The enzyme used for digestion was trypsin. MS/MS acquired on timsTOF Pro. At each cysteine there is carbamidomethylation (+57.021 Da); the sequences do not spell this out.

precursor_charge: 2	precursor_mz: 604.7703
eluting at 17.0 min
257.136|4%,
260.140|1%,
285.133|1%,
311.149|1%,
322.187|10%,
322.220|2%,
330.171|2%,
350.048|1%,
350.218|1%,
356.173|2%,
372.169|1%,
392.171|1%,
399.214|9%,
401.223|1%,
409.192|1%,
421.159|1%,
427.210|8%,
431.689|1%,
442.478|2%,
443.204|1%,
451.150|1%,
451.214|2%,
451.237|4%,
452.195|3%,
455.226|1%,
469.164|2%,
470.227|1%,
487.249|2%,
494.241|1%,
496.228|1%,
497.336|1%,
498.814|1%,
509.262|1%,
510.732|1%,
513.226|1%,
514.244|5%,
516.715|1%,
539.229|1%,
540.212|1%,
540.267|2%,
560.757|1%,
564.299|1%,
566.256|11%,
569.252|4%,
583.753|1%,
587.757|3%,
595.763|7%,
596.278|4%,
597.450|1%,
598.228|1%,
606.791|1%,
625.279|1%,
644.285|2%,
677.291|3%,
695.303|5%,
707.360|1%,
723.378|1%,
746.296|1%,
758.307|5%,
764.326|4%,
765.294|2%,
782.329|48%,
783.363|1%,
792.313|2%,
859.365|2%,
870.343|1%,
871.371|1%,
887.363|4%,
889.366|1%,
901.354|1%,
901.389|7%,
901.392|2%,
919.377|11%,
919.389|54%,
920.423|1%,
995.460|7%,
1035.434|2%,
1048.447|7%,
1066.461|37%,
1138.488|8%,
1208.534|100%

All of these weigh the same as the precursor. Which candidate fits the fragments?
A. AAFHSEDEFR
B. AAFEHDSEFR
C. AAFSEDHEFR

A. For the b and y ions, the match counts are 12 for A, 7 for B and 7 for C.

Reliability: 99%
Peak identities:
* 285.133 = FH internal
* 322.187 = y2
* 356.173 = AFH internal
* 372.169 = FHS internal
* 399.214 = a4
* 409.192 = b4-18
* 427.210 = b4
* 443.204 = AFHS internal
* 451.237 = y3
* 496.228 = b5-18
* 514.244 = b5
* 566.256 = y4
* 569.252 = y9^2
* 595.763 = parent-18^2
* 625.279 = b6-18
* 677.291 = y5-18
* 695.303 = y5
* 758.307 = b7
* 764.326 = y6-18
* 765.294 = y6-17
* 782.329 = y6
* 887.363 = b8
* 901.389 = y7-18
* 919.389 = y7
* 1048.447 = y8-18
* 1066.461 = y8
* 1208.534 = parent